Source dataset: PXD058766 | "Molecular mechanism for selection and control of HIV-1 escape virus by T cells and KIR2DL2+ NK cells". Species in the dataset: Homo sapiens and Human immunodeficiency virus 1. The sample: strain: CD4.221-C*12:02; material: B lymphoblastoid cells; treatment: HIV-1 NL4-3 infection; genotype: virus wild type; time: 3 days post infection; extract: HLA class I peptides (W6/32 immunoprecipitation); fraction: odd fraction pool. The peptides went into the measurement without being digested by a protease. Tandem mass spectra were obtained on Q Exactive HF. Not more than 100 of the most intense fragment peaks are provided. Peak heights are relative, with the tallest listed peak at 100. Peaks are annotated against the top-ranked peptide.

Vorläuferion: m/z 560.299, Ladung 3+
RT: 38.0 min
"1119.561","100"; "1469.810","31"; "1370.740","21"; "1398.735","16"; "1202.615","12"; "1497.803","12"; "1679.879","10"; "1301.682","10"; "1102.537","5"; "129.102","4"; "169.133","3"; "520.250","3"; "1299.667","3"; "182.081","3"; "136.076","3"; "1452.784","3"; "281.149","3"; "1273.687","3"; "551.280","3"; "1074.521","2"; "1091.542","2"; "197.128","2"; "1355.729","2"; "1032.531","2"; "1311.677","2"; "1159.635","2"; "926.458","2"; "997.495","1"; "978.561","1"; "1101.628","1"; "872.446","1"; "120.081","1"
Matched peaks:
- 182.08: y1 +Y
- 281.15: y2 +V
- 1159.64: y9
- 520.25: b4
- 1074.52: b8
- 1202.62: b9 +K
- 1299.67: b10 +P
- 1398.74: b11 +V
- 1497.80: b12 +V
- 1370.74: a11
- 1469.81: a12
- 120.08: imm F
- 136.08: imm Y
Call: RSFEHRNFKPVVY (confident, 99%)
Modified residues: none | Chemical formula: C78H115N23O19 | Calculated mass: 1677.8740 Da | Explained intensity: 41% | From protein: UPF0538 protein C2orf76 (C2orf76, Q3KRA6) | Location: 14-26 | Order not shown by the fragments: R1-E4, H5-F8